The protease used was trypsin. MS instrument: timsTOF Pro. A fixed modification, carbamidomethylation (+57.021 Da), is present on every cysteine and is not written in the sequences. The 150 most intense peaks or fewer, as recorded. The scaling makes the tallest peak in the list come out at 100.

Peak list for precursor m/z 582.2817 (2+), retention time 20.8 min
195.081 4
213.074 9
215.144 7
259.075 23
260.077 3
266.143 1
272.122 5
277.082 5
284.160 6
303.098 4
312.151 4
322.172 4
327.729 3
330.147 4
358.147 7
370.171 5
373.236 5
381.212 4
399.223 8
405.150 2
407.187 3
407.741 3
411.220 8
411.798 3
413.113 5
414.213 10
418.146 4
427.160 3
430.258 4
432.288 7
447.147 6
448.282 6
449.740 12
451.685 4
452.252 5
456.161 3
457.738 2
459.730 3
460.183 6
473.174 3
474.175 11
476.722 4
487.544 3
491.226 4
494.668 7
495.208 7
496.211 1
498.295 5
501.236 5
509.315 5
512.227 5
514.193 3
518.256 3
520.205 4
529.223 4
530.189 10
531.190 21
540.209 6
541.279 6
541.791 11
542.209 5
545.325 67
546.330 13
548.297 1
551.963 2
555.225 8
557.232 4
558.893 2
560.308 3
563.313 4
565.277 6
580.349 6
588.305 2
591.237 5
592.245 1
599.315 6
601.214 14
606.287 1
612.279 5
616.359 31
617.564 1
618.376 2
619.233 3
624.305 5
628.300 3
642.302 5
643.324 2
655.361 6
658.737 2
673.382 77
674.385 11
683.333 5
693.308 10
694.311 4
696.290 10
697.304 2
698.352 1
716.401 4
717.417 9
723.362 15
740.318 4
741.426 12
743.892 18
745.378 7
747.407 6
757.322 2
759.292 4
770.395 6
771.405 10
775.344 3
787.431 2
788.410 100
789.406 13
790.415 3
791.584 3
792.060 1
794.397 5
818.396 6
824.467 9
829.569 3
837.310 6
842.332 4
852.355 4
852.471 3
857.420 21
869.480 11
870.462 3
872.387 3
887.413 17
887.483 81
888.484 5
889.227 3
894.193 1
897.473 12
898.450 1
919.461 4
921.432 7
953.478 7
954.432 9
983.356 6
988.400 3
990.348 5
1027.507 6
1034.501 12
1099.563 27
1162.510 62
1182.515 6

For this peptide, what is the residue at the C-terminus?
Lysine, i.e. K.

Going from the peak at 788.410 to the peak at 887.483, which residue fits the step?
A gap of 99.073 fits valine (V), residue mass 99.068.

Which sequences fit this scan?
* EM[Oxidation]VDGAPSTIK (confident)

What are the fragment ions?
259.08 = b2-H2O, 260.08 = b2-H2O isotope, 272.12 = VDG internal, 277.08 = b2, 312.15 = b3-CH4SO, 358.15 = b3-H2O, 399.22 = PSTI internal, 430.26 = y4-H2O, 448.28 = y4, 473.17 = b4-H2O, 530.19 = b5-H2O, 545.33 = y5, 546.33 = y5 isotope, 591.24 = a6, 592.25 = a6 isotope, 601.21 = b6-H2O, 616.36 = y6, 619.23 = b6, 655.36 = y7-H2O, 673.38 = y7, 674.39 = y7 isotope, 770.40 = y8-H2O, 788.41 = y8, 869.48 = y9-H2O, 870.46 = y9-NH3, 887.48 = y9, 888.48 = y9 isotope, 1034.50 = y10

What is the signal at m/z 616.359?
You are looking at y6 at m/z 616.359, which corresponds to the last 6 residues (APSTIK), charge 1+.

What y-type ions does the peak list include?
y4, y5, y6, y7, y8, y9 and y10.

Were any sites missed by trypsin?
The peptide contains none.

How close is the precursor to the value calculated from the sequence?
Against the calculated m/z of 582.2843, the error is -4.4 ppm.